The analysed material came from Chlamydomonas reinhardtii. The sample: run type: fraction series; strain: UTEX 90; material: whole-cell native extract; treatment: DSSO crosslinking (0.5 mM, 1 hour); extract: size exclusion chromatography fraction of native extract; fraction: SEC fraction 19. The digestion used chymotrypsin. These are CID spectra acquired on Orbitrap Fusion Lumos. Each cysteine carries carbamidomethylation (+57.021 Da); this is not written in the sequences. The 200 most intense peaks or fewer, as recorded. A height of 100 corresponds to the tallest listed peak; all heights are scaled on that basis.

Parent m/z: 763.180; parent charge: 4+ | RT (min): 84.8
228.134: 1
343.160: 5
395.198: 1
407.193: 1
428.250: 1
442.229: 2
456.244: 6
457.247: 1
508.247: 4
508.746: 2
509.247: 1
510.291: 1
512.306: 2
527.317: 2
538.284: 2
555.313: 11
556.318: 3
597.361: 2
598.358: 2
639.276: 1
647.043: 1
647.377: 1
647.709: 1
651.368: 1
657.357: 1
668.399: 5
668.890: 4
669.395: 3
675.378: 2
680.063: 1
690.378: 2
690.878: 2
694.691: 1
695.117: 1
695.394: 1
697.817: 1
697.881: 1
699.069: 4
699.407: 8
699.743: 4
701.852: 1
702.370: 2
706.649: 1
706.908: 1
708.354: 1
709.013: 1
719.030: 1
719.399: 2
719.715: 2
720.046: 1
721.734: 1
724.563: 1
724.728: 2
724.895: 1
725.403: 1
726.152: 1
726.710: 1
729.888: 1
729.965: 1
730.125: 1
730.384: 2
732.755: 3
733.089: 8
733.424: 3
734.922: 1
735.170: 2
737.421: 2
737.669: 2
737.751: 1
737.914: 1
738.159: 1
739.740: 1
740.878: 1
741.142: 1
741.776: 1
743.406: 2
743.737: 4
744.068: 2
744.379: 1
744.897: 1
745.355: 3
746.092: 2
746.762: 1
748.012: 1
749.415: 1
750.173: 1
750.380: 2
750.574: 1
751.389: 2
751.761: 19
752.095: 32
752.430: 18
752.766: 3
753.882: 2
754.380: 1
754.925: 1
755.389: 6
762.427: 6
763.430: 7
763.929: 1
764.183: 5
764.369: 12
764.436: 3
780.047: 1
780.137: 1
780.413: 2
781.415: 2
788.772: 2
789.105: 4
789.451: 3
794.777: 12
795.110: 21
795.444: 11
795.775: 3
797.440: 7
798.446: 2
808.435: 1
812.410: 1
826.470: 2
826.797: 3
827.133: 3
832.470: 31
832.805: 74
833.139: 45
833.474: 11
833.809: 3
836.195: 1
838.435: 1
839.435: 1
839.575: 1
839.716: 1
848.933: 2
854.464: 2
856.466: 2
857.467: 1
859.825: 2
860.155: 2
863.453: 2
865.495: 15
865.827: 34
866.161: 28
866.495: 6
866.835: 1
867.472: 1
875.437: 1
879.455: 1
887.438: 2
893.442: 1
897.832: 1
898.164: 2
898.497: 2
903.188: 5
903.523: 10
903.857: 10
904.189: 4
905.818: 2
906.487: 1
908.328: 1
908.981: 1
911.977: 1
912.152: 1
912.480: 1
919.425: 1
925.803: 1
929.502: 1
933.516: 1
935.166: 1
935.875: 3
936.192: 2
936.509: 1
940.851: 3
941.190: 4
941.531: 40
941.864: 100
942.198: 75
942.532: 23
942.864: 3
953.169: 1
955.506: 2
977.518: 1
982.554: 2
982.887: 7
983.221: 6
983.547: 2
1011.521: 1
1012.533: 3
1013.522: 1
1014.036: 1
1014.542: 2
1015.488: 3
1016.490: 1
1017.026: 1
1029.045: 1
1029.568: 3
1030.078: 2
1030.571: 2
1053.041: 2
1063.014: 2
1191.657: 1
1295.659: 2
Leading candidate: NIDLVIEGTGVFIDKVGAGKHIQAGASKVL (90%)
Modified residues: none; Molecular formula: C137H229N37O41; Theoretical neutral mass: 3048.6972 Da; Intensity explained: 73%; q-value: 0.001; Protein match: Glyceraldehyde-3-phosphate dehydrogenase A, chloroplastic (GAPA, P50362); Location: 127-156; Species: Chlamydomonas reinhardtii; Residues the ladder does not order: N1-I2, F12-V16, G17-K20, H21-L30
Matched peaks: 512.31 [y10++]; 668.89 [y14++]; 647.04 [y19+++]; 680.06 [y20+++]; 699.07 [y21+++]; 732.76 [y22+++]; 751.76 [y23+++]; 1191.66 [y24++]; 794.78 [y24+++]; 832.47 [y25+++]; 865.50 [y26+++]; 903.19 [y27+++]; 941.53 [y28+++]; 228.13 [b2]; 343.16 [b3]; 456.24 [b4]; 555.31 [b5]; 668.40 [b6]; 797.44 [b7]; 854.46 [b8]; 955.51 [b9]; 1012.53 [b10]; 538.28 [b5-NH3]; 651.37 [b6-NH3]; 780.41 [b7-NH3]; 428.25 [a4]; 527.32 [a5]; 826.47 [a8]; 457.25 [b4 13C]; 556.32 [b5 13C]; 647.38 [y19+++ 13C]; 647.71 [y19+++ 13C2]; 669.40 [y14++ 13C]; 699.41 [y21+++ 13C]; 699.74 [y21+++ 13C2]; 733.09 [y22+++ 13C]; 733.42 [y22+++ 13C2]; 752.10 [y23+++ 13C]; 752.43 [y23+++ 13C2]; 752.77 [y23+++ 13C3]; 781.42 [b7-NH3 13C]; 795.11 [y24+++ 13C]; 795.44 [y24+++ 13C2]; 795.78 [y24+++ 13C3]; 798.45 [b7 13C]; 832.81 [y25+++ 13C]; 833.14 [y25+++ 13C2]; 833.47 [y25+++ 13C3]; 865.83 [y26+++ 13C]; 866.16 [y26+++ 13C2]; 866.50 [y26+++ 13C3]; 903.52 [y27+++ 13C]; 903.86 [y27+++ 13C2]; 904.19 [y27+++ 13C3]; 941.86 [y28+++ 13C]; 942.20 [y28+++ 13C2]; 942.53 [y28+++ 13C3]